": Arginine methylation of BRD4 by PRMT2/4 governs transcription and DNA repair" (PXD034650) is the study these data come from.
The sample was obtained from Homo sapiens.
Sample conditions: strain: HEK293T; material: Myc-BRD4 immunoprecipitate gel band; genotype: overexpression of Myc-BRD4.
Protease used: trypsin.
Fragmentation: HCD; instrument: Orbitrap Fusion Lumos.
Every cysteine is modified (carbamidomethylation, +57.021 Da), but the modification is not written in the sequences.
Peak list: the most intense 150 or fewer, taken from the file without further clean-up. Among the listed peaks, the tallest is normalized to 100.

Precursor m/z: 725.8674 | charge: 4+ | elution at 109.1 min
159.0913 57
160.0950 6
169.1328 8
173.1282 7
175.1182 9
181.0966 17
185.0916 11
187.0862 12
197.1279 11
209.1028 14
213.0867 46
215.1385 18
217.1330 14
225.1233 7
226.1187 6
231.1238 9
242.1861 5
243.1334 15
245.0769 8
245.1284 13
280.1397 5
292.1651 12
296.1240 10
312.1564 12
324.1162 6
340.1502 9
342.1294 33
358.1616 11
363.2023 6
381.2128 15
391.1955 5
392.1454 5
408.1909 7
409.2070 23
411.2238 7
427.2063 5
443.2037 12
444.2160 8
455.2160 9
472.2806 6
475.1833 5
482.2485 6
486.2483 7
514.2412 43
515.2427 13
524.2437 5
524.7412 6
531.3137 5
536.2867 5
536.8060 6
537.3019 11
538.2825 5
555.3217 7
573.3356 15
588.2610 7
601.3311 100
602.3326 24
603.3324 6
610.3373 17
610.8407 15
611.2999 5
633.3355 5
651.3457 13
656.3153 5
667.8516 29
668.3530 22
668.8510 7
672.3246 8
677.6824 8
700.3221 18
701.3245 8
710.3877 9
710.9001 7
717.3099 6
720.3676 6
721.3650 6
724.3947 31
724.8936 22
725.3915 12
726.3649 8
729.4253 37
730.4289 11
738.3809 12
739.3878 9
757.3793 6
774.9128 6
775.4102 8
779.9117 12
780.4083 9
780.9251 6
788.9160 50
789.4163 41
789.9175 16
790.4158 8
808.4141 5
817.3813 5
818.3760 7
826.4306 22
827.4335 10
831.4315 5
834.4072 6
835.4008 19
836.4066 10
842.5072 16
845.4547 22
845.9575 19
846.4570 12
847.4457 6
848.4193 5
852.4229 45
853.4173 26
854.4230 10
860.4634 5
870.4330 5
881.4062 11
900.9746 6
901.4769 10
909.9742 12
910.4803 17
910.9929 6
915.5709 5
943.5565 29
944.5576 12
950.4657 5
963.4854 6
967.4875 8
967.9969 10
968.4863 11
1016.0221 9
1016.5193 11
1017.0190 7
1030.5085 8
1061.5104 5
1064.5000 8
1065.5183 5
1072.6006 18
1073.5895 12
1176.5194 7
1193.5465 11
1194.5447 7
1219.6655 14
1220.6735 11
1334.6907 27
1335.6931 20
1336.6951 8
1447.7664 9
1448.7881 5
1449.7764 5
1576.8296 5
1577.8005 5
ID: EPSLKNSNPDEIEIDFETLKPS[Formyl]TLR
Assignment confidence: low, 55%
Next best: EPSLKNSNPDEIEIDFETLKPST[Formyl]LR, very low, 35%; none of these, very low, 10%
Protein: Bromodomain-containing protein 4 (BRD4, O60885); Residues: 641-665
Peak identities for the leading candidate: [(175.1182, "y1"), (601.3311, "y5"), (729.4253, "y6"), (842.5072, "y7"), (943.5565, "y8"), (472.2806, "y8^2"), (1072.6006, "y9"), (536.8060, "y9^2"), (1219.6655, "y10"), (610.3373, "y10^2"), (1334.6907, "y11"), (667.8516, "y11^2"), (1447.7664, "y12"), (1576.8296, "y13"), (788.9160, "y13^2"), (845.4547, "y14^2"), (909.9742, "y15^2"), (1016.0221, "y17^2"), (677.6824, "y17^3"), (555.3217, "b5"), (870.4330, "b8"), (967.4875, "b9"), (292.1651, "y5-H2O^2"), (779.9117, "y13-H2O^2"), (900.9746, "y15-H2O^2"), (901.4769, "y15-NH3^2"), (296.1240, "b3-H2O"), (409.2070, "b4-H2O"), (537.3019, "b5-H2O"), (538.2825, "b5-NH3"), (651.3457, "b6-H2O"), (738.3809, "b7-H2O"), (852.4229, "b8-H2O"), (427.2063, "b8-NH3^2"), (950.4657, "b9-NH3"), (1064.5000, "b10-H2O"), (1193.5465, "b11-H2O"), (185.0916, "internal-PS"), (197.1279, "internal-TL-H2O"), (213.0867, "internal-PD"), (215.1385, "internal-TL"), (225.1233, "internal-EI-H2O"), (242.1861, "internal-LK"), (243.1334, "internal-EI"), (245.0769, "internal-DE"), (324.1162, "internal-PDE-H2O"), (340.1502, "internal-DEI-H2O"), (342.1294, "internal-PDE"), (358.1616, "internal-DEI"), (392.1454, "internal-DFE"), (455.2160, "internal-PDEI"), (602.3326, "y5 M+1"), (603.3324, "y5 M+2"), (610.8407, "y10^2 M+1"), (668.3530, "y11^2 M+1"), (668.8510, "y11^2 M+2"), (730.4289, "y6 M+1"), (739.3878, "b7-H2O M+1"), (780.4083, "y13-H2O^2 M+1"), (789.4163, "y13^2 M+1"), (789.9175, "y13^2 M+2"), (790.4158, "y13^2 M+3"), (845.9575, "y14^2 M+1"), (846.4570, "y14^2 M+2"), (910.4803, "y15^2 M+1"), (944.5576, "y8 M+1"), (1016.5193, "y17^2 M+1"), (1017.0190, "y17^2 M+2"), (1194.5447, "b11-H2O M+1"), (1220.6735, "y10 M+1"), (1335.6931, "y11 M+1"), (1336.6951, "y11 M+2")]